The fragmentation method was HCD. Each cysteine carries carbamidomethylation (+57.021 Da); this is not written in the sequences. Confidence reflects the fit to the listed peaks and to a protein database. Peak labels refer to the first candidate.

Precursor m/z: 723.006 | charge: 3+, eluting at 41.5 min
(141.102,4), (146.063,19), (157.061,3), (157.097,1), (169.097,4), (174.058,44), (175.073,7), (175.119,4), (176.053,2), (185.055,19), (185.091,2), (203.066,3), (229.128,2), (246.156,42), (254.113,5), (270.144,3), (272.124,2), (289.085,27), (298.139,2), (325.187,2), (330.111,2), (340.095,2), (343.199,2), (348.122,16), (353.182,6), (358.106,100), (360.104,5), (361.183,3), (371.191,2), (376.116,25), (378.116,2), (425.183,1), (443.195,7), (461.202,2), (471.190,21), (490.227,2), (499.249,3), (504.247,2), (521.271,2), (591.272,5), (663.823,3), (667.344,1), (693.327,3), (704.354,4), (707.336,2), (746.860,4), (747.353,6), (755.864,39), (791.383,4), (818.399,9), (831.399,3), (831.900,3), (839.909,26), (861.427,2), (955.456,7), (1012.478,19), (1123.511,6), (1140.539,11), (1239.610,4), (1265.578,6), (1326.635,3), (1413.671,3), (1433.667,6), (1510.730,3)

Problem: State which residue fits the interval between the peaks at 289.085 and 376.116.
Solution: A residue mass of 87.032, that of serine (S), matches the observed gap of 87.031.

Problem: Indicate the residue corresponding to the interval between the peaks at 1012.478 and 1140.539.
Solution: Difference 128.061, in line with glutamine (Q) (residue mass 128.059).

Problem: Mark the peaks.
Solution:
  141.102 PA-CO internal
  146.063 a1
  157.061 SS-H2O internal
  157.097 PS-CO internal
  169.097 PA internal
  174.058 b1
  175.073 SS internal
  175.119 y1
  185.055 DS-H2O internal
  185.091 PS internal
  203.066 DS internal
  229.128 y2-NH3
  246.156 y2
  254.113 PSS-H2O internal
  272.124 PSS internal
  289.085 b2
  348.122 a3
  353.182 PAPS internal
  358.106 b3-H2O
  361.183 y3
  371.191 PSSV internal
  376.116 b3
  471.190 b4-H2O
  490.227 y4
  499.249 PSSVQ internal
  591.272 y5
  663.823 y12^2
  704.354 y6
  707.336 y13^2
  746.860 y14-H2O^2
  747.353 y14-NH3^2
  755.864 y14^2
  791.383 y15^2
  818.399 y7
  831.399 y16-NH3^2
  831.900 y16-NH3^2+i
  839.909 y16^2
  955.456 y8
  1012.478 y9
  1123.511 y10-NH3
  1140.539 y10
  1239.610 y11
  1326.635 y12
  1413.671 y13
  1510.730 y14

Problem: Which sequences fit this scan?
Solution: [+42.0106]-MDSIPAPSSVQGHNLTEDAR
Estimated confidence: almost certain

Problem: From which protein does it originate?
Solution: RNA polymerase II elongation factor ELL3 (ELL3, Q9HB65), residues 116 to 135.